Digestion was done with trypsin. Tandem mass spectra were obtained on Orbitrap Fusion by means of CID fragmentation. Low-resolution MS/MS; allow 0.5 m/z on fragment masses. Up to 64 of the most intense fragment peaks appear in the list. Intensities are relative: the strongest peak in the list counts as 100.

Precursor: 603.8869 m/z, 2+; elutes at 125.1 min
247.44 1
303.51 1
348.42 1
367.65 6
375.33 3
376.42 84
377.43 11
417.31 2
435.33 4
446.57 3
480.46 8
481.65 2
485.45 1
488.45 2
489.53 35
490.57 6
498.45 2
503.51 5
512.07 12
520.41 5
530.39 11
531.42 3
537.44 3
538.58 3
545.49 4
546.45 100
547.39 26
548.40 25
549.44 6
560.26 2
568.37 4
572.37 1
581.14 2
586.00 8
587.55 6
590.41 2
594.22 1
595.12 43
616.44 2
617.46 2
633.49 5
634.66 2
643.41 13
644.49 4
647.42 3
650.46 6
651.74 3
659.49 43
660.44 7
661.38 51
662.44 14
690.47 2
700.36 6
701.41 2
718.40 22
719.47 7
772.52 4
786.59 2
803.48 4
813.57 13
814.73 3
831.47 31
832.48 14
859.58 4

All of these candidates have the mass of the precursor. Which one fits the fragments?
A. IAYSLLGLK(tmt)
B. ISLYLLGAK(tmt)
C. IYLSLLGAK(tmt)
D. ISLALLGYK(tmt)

Candidate A.

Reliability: 99%
Identified fragments:
376.42 y1
489.53 y2
546.45 y3
659.49 y4
772.52 y5
859.58 y6
512.07 y7^2
435.33 b4
661.38 b6
718.40 b7
831.47 b8
417.31 b4-H2O
530.39 b5-H2O
643.41 b6-H2O
700.36 b7-H2O
813.57 b8-H2O
595.12 prec-H2O^2
377.43 y1 iso1
490.57 y2 iso1
531.42 b5-H2O iso1
547.39 y3 iso1
644.49 b6-H2O iso1
660.44 y4 iso1
662.44 b6 iso1
701.41 b7-H2O iso1
719.47 b7 iso1
814.73 b8-H2O iso1
832.48 b8 iso1